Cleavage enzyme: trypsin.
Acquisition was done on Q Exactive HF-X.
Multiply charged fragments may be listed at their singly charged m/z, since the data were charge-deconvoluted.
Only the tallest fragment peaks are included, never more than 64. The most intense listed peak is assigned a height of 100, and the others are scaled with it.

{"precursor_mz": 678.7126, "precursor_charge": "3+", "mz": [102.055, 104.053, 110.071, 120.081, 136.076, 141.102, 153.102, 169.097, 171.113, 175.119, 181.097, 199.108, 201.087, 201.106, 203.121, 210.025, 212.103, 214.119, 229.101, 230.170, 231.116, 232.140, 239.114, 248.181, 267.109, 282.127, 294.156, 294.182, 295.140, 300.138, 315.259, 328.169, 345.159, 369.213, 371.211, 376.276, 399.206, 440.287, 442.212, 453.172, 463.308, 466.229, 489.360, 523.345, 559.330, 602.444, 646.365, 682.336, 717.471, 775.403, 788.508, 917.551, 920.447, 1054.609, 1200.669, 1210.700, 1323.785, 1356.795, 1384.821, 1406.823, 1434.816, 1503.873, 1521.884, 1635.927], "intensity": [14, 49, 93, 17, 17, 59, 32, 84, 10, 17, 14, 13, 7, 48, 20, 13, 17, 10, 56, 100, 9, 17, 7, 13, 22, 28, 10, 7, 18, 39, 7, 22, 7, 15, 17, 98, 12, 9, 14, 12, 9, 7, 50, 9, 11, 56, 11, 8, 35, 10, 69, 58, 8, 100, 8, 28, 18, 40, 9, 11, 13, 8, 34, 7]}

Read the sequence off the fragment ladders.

With a charge of 3+, the precursor at m/z 678.7126 amounts to 2033.116 Da as a neutral molecule.

y fragments, read from the C-terminus, starting with one water and one proton (19.018):
y1 376.276: +357.258 = K(+229.16)
y2 489.360: +113.084 = L/I
y3 602.444: +113.084 = L/I
y4 717.471: +115.027 = D
y5 788.508: +71.037 = A
y6 917.551: +129.043 = E
y7 1054.609: +137.058 = H
y? 1210.700: +156.091 = perhaps R, or G + V (order unknown)
y? 1323.785: +113.085 = L/I
y? 1521.884: +198.099 = perhaps P + T (order unknown)
y? 1635.927: +114.043 = N
Delta (MH+ - last y): 398.20 = residues not identified by this step

The b-ion series, read from the N-terminus, with a start of 1.007 (one proton):
b2 169.097: +168.090 = perhaps A + P (order unknown)
b3 300.138: +131.041 = M
b4 399.206: +99.068 = V

Together the steps give <168.090>MVN<198.099>L<156.091>HEADLLK[+229.1629], with each open stretch written as its mass. Leu and Ile weigh the same, so both are written L.

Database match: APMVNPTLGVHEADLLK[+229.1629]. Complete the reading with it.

AP weighs 168.090, for the gap of 168.090.
PT weighs 198.100, for the gap of 198.099.
GV weighs 156.090, for the gap of 156.091.
Whole peptide: calculated 2033.118 Da, measured 2033.116.

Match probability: 0.99
Labelled peaks:
mz,ion
102.055,immonium E
104.053,immonium M
110.071,immonium H
141.102,a2
169.097,b2
171.113,LG internal
181.097,PT-H2O internal
199.108,PT internal
201.087,EA internal
201.106,PM-CO internal
203.121,MV-CO internal
212.103,NP internal
214.119,VN internal
229.101,PM internal
230.170,whole tag
231.116,MV internal
239.114,HE-CO internal
267.109,HE internal
282.127,b3-H2O
294.156,GVH internal
300.138,b3
328.169,PMV internal
345.159,MVN internal
369.213,PTLG internal
371.211,a4
376.276,y1
399.206,b4
442.212,PMVN internal
453.172,HEAD internal
489.360,y2
602.444,y3
717.471,y4
788.508,y5
917.551,y6
1054.609,y7
1210.700,y9
1323.785,y10
1406.823,y11-H2O
1503.873,y12-H2O
1521.884,y12
1635.927,y13